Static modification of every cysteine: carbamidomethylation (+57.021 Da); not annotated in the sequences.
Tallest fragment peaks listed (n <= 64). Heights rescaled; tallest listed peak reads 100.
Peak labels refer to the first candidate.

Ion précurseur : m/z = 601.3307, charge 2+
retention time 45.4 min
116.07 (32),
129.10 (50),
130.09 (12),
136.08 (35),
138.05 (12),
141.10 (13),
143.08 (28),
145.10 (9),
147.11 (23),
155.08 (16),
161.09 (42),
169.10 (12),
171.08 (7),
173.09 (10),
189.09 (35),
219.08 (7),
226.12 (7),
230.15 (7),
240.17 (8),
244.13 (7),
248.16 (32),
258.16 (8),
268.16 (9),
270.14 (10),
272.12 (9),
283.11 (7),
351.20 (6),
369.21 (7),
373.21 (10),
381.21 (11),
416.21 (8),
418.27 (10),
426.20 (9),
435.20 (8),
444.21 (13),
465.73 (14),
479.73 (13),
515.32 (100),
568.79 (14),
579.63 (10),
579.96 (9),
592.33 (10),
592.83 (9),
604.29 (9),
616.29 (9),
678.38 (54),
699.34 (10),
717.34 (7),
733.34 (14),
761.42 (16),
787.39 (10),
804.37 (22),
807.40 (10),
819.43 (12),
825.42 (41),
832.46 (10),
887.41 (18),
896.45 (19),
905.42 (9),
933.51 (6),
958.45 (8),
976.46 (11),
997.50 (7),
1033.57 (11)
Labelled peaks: 129.10: y1-H2O | 130.09: y1-NH3 | 141.10: a2 | 147.11: y1 | 169.10: b2 | 270.14: b3 | 373.21: y3 | 819.43: y7 | 1033.57: y9
Likeliest peptide: PATINGKFPEK
Posterior probability: 50%
Precursor neutral mass: 1200.647 Da

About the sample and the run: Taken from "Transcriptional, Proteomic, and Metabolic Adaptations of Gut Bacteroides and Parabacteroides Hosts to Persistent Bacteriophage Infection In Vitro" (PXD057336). The digesting enzyme was trypsin. Instrument used: Orbitrap Exploris 480. Fragmentation used: HCD.